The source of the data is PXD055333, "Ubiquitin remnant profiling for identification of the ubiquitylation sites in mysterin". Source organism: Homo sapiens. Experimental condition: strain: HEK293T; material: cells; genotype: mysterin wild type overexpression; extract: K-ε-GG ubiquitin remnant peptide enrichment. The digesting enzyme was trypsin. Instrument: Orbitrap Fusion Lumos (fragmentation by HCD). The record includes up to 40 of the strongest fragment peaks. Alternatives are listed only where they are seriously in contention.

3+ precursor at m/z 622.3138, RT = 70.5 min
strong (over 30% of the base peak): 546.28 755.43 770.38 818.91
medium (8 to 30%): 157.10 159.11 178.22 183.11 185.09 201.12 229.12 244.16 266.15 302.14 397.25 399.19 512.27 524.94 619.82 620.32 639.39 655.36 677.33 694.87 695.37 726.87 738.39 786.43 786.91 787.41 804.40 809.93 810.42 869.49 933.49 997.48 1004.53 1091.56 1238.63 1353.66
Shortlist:
  LDPSVDFSAFM[Oxidation]K[GG]HLK (95%)
PTMs: oxidation on M11 and a diglycine remnant of ubiquitin on K12; Formula: C84H129N21O25S; Theoretical neutral mass: 1863.9189 Da; Matched intensity: 71%; Cleavages seen: 11 of 14; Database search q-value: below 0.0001; Measured neutral mass: 1863.920 Da
Marked peaks: 157.10 -> PS-CO internal, 185.09 -> PS internal, 201.12 -> a2, 229.12 -> b2, 302.14 -> SVD internal, 397.25 -> y3, 399.19 -> DPSV internal, 512.27 -> b5, 546.28 -> y13^3, 619.82 -> y9^2, 620.32 -> y9^2 13C, 639.39 -> y4, 677.33 -> y10^2, 694.87 -> y11-CH4SO^2, 695.37 -> y11-CH4SO^2 13C, 726.87 -> y11^2, 738.39 -> y12-CH4SO^2, 770.38 -> y12^2, 786.43 -> y5, 786.91 -> y13-CH4SO^2, 787.41 -> y13-CH4SO^2 13C, 818.91 -> y13^2, 933.49 -> y6, 1004.53 -> y7, 1091.56 -> y8, 1238.63 -> y9, 1353.66 -> y10